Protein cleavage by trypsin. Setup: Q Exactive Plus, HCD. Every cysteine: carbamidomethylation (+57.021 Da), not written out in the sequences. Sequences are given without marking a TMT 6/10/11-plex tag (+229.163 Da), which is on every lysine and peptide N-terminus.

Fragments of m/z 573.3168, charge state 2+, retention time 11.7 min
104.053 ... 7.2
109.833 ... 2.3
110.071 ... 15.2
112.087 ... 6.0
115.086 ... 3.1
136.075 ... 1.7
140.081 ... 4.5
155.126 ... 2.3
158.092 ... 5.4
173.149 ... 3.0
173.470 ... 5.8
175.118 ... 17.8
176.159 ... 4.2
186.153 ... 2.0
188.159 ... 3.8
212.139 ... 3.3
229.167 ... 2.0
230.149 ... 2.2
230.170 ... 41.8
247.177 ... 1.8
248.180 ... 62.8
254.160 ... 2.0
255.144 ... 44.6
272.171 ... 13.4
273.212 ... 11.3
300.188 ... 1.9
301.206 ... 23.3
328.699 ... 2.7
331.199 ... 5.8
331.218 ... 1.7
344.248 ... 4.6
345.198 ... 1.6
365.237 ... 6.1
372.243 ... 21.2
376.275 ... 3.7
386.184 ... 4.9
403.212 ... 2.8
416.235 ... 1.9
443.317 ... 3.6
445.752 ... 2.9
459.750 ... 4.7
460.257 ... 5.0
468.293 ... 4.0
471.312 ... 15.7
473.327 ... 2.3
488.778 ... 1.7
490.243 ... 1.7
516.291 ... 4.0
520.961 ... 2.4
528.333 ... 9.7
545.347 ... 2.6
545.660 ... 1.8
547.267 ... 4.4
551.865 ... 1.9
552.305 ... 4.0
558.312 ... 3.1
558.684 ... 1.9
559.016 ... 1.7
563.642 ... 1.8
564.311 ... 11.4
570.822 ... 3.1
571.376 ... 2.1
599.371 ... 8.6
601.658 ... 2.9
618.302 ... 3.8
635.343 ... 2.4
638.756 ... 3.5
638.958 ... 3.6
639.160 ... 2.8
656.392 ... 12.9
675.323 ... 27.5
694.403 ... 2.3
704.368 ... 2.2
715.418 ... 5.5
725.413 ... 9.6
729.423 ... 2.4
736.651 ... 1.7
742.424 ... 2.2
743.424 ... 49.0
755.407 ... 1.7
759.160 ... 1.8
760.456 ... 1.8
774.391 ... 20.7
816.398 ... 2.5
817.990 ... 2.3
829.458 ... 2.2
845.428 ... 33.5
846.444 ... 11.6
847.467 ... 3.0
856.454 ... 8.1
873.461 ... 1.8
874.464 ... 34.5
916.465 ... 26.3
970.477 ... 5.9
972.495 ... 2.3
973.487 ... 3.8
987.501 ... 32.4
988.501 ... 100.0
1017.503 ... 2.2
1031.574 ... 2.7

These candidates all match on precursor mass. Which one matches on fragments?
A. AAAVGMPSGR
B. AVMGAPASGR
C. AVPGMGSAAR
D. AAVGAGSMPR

Option D.

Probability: 0.99
Fragment matches: 175.118 -> y1, 272.171 -> y2, 403.212 -> y3, 490.243 -> y4, 547.267 -> y5, 618.302 -> y6, 675.323 -> y7, 774.391 -> y8, 845.428 -> y9, 301.206 -> b1, 372.243 -> b2, 471.312 -> b3, 528.333 -> b4, 599.371 -> b5, 656.392 -> b6, 743.424 -> b7, 874.464 -> b8, 158.092 -> y1-NH3, 254.160 -> y2-H2O, 255.144 -> y2-NH3, 386.184 -> y3-NH3, 725.413 -> b7-H2O, 856.454 -> b8-H2O, 273.212 -> a1, 344.248 -> a2, 443.317 -> a3, 571.376 -> a5, 564.311 -> parent-H2O++, 104.053 -> M immonium, 112.087 -> R-NH3 immonium, 230.170 -> intact tag